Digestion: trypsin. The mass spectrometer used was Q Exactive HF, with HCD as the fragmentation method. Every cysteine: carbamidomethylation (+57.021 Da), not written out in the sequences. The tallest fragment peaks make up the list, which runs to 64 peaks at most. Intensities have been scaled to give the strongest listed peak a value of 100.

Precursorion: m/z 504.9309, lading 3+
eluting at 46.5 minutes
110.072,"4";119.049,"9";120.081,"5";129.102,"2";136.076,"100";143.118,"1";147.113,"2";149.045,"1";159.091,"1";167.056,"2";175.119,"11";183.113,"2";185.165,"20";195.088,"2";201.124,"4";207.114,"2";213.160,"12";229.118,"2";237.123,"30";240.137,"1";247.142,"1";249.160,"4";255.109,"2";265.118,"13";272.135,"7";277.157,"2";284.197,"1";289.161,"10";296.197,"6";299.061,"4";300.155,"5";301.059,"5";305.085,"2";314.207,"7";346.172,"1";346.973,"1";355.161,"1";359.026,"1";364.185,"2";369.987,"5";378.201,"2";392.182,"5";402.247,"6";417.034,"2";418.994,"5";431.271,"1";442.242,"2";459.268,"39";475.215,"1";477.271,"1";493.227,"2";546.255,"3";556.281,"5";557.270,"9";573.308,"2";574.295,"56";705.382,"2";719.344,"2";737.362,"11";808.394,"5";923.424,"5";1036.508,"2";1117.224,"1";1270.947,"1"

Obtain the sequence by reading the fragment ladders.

Precursor record: m/z 504.9309 | charge 3+ | neutral mass 1511.771 Da.

Take water plus a proton (19.018) as the start and read the y series from the C-terminus:
y1 175.119: +156.101 = R
y2 289.161: +114.042 = N
y3 402.247: +113.086 = L/I
y4 459.268: +57.021 = G
y5 574.295: +115.027 = tentatively D
y6 737.362: +163.067 = Y
y7 808.394: +71.032 = A
y8 923.424: +115.030 = D
y9 1036.508: +113.084 = L/I
Between the last y ion and the whole peptide (MH+): 476.27 = residues left unassigned

The b-ion series, read from the N-terminus, with a start of 1.007 (one proton):
b2 213.160: +212.153 = a mass that would fit L/I + V
b3 314.207: +101.047 = T
b4 477.271: +163.064 = Y
b6 705.382: +228.111 = a mass that would fit D + L/I, or E + V, or M + P

What the steps support is [212.153 Da]TYLDAY[115.027 Da]GLNR; they leave the rest open. Mass does not tell L from I, so L stands for either.

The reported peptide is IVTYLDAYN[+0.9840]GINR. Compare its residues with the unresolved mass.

212.153: IV, 212.152 by calculation
115.027: N[+0.9840], 115.027 by calculation
Peptide mass: 1511.762 Da (calculated).

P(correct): 0.99
Identified fragments: 175.119 y1 | 289.161 y2 | 402.247 y3 | 459.268 y4 | 574.295 y5 | 737.362 y6 | 808.394 y7 | 923.424 y8 | 1036.508 y9 | 213.160 b2 | 314.207 b3 | 477.271 b4 | 705.382 b6 | 272.135 y2-NH3 | 442.242 y4-NH3 | 557.270 y5-NH3 | 296.197 b3-H2O | 185.165 a2 | 183.113 internal-VT-H2O | 201.124 internal-VT | 229.118 internal-LD | 237.123 internal-TY-CO | 249.160 internal-YL-CO | 265.118 internal-TY | 277.157 internal-YL | 300.155 internal-LDA | 364.185 internal-VTY | 378.201 internal-TYL | 392.182 internal-YLD | 493.227 internal-TYLD | 136.076 imm Y